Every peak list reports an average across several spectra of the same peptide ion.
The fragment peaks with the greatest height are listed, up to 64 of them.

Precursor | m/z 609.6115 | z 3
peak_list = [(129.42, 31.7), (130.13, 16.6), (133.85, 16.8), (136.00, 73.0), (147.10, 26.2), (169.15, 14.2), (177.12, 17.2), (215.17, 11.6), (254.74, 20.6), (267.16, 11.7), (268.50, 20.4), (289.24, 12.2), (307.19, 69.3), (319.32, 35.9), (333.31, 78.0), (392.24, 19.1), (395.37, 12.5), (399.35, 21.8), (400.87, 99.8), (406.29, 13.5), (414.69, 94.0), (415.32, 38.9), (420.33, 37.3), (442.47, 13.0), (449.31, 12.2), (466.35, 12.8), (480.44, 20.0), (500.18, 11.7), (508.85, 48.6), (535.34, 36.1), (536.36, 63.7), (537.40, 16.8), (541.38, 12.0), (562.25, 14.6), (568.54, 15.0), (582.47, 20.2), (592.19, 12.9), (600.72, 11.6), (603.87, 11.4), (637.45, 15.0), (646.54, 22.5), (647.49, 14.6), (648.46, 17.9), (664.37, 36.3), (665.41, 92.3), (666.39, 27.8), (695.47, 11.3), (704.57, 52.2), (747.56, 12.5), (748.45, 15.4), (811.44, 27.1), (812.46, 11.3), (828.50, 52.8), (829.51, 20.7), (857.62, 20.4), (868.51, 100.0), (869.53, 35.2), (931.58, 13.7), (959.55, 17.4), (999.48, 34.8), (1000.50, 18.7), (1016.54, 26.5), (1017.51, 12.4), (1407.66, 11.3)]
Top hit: IERHEYMGFEDLC[Carbamidomethyl]K - 0.99
Monoisotopic mass: 1825.8127 Da
Labelled peaks: 147.10 y1, 307.19 y2, 420.33 y3, 535.34 y4, 664.37 y5, 811.44 y6, 868.51 y7, 999.48 y8, 646.54 y10(2+), 857.62 y13(2+), 399.35 b3, 536.36 b4, 665.41 b5, 333.31 b5(2+), 828.50 b6, 414.69 b6(2+), 959.55 b7, 480.44 b7(2+), 1016.54 b8, 508.85 b8(2+), 582.47 b9(2+), 1407.66 b11, 704.57 b11(2+), 130.13 y1-NH3, 289.24 y2-H2O, 648.46 b5-NH3, 695.47 b11-H2O(2+), 215.17 a2, 268.50 y4(2+) or b4(2+), 637.45 a5 or y10-H2O(2+), 603.87 prec-H2O(3+), 136.00 Imm-Y, 537.40 b4 M+1, 666.39 b5 M+1, 812.46 y6 M+1, 829.51 b6 M+1, 869.53 y7 M+1, 1000.50 y8 M+1, 1017.51 b8 M+1

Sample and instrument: This one is from Zea mays. Fragmentation was done with HCD. Fragments were measured at unit resolution, so match them within 0.5 m/z.